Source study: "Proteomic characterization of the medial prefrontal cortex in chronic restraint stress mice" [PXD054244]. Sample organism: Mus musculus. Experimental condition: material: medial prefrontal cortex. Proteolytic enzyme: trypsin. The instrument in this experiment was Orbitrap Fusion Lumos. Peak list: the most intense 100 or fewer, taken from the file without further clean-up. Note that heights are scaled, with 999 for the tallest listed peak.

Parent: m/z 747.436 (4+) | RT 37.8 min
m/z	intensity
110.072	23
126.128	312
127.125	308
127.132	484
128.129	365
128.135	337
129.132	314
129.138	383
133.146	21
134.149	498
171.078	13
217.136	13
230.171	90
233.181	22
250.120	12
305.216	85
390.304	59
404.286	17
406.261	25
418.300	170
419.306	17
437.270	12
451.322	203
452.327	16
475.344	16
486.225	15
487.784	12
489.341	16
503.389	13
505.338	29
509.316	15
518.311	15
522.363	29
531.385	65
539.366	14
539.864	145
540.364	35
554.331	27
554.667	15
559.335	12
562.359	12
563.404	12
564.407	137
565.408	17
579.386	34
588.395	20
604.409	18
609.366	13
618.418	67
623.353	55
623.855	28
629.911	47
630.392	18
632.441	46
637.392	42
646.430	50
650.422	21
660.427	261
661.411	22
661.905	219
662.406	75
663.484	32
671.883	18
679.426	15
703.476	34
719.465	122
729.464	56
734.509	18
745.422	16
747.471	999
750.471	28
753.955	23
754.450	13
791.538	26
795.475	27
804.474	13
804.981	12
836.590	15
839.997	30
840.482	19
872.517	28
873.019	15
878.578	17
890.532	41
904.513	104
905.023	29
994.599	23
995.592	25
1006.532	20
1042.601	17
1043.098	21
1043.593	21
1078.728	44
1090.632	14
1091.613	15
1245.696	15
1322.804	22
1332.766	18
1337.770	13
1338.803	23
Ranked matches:
1. [TMTpro]-K[TMTpro]VLEPM[Oxidation]PSTAEISTSGAVLK[TMTpro], 0.90
Modified residues: a TMTpro tag on the N-terminus, a TMTpro tag on K1, oxidation on M6 and a TMTpro tag on K20
Chemical formula: C114[13C]21H231N25[15N]6O40S
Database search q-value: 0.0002
Protein match: Contactin-1 (Cntn1, P12960)
Protein positions: 277-296
Residues whose order the peaks leave open: K1-V2, P7-S8, I12-T14
Marked peaks: reporter (126.128); reporter (127.125); reporter (127.132); reporter (128.129); reporter (128.135); reporter (129.132); reporter (129.138); reporter (133.146); reporter (134.149); intact tag (305.216); y1 (451.322); y1+i (452.327); b3^2 (475.344); PSTAE internal (486.225); b4^2 (539.864); b4^2+i (540.364); y2 (564.407); y2+i (565.408); b5-18^2 (579.386); b5^2 (588.395); b6^2 (661.905); b6^2+i (662.406); y3 (663.484); y4 (734.509); b8-17^2 (745.422); b8^2 (753.955); b8^2+i (754.450); y5 (791.538); b9-18^2 (795.475); b9^2 (804.474); b9^2+i (804.981); b2 (836.590); b10^2 (839.997); y6 (878.578); b11^2 (904.513); b4 (1078.728); b6 (1322.804)